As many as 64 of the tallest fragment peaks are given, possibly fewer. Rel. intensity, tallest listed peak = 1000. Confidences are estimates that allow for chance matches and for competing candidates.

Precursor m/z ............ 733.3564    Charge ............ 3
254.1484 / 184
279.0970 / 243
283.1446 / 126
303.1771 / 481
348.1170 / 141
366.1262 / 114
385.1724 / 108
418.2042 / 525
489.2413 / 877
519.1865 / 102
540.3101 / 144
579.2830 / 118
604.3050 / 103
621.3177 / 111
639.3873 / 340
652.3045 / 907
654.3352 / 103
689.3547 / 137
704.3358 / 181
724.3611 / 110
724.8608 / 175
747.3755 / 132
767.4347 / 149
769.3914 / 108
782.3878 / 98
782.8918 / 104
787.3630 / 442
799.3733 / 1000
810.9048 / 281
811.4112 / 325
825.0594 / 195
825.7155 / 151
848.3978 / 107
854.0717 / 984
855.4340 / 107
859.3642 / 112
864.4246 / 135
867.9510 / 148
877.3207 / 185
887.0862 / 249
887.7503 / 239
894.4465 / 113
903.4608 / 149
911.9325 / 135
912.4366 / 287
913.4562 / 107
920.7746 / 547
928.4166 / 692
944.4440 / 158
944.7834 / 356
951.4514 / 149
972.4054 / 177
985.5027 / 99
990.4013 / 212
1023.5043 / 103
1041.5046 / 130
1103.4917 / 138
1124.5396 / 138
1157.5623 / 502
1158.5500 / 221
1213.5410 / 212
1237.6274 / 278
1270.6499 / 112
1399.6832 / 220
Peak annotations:
* 303.1771 = y3 +GAR
* 418.2042 = y4 +N(+0.98)
* 489.2413 = y5 +A
* 652.3045 = y6 +Y
* 799.3733 = y7 +F
* 928.4166 = y8 +E
* 1041.5046 = y9 +L
* 1213.5410 = y11 +GD
* 540.3101 = b6
* 639.3873 = b7 +V
* 767.4347 = b9 +GA
* 985.5027 = b11 +SM
* 1157.5623 = b13 +GD
* 579.2830 = b13 2+
* 1270.6499 = b14 +L
* 1399.6832 = b15 +E
* 1023.5043 = y9-H2O
Match: SKGGPIVGASMGDLEFYAN(+0.98)GAR
Posterior probability: 98%
Modified residues: deamidation on N19
Molecular formula: C95H148N26O32S
Theoretical neutral mass: 2197.0474 Da
Precursor mass error: +0.0 ppm
Matched intensity: 42%
Cleavages seen: 11 of 21
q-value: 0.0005
Neutral mass: 2197.047 Da

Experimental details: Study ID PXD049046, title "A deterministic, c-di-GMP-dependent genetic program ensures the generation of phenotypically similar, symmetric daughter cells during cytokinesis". Origin (species): Myxococcus xanthus. The digesting enzyme was trypsin. Acquisition: HCD on Orbitrap Exploris 480.